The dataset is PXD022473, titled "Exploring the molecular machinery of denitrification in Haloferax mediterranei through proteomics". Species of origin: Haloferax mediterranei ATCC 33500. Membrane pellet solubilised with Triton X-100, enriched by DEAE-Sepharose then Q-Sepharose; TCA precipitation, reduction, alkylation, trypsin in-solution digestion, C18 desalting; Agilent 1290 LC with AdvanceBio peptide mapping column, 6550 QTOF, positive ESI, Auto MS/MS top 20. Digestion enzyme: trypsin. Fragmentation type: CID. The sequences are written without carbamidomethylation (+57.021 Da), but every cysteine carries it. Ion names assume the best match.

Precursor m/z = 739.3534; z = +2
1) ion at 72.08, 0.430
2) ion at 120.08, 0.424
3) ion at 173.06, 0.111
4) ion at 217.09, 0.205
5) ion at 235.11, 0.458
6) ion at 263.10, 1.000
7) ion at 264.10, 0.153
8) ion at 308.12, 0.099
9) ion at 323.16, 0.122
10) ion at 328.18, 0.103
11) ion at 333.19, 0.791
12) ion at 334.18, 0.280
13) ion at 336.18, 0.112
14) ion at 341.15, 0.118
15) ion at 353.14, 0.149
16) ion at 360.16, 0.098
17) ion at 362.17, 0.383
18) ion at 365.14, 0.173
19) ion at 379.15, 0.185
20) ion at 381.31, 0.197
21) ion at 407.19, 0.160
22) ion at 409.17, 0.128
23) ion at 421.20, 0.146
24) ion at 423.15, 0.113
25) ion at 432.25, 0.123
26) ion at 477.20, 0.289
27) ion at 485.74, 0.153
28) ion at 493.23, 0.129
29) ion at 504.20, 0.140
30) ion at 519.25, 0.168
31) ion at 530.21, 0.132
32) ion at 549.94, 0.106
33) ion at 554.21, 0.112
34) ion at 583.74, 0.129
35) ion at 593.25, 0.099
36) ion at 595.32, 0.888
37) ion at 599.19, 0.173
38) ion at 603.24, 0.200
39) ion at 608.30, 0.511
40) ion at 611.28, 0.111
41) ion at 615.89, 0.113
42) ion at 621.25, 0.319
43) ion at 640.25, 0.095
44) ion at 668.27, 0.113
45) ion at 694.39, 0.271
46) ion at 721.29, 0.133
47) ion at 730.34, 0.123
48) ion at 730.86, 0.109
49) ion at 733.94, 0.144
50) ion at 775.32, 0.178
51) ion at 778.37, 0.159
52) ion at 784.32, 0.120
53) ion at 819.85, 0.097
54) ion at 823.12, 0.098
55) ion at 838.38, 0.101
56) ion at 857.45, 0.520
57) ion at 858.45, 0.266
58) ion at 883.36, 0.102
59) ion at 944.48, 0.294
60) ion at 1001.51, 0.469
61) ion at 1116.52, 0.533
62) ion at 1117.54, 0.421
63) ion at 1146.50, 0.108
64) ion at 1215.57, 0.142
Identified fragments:
ion	m/z
y3	333.19
y4	432.25
y5	595.32
y6	694.39
y7	857.45
y8	944.48
y9	1001.51
y10	1116.52
y11 2+	608.30
b2	263.10
b3	362.17
b4	477.20
b6	621.25
b7	784.32
b6-H2O	603.24
a2	235.11
a3	334.18
a6	593.25
precursor-H2O 2+	730.34
internal DG	173.06
internal GSY	308.12
internal DGSY	423.15
imm. V	72.08
imm. F	120.08
Top hit: FDVDGSYVYVSAR, 0.99
Precursor error: +2.5 ppm; Bonds covered: 9 of 12; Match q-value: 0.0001; Residues the ladder does not order: F1-D2, S11-R13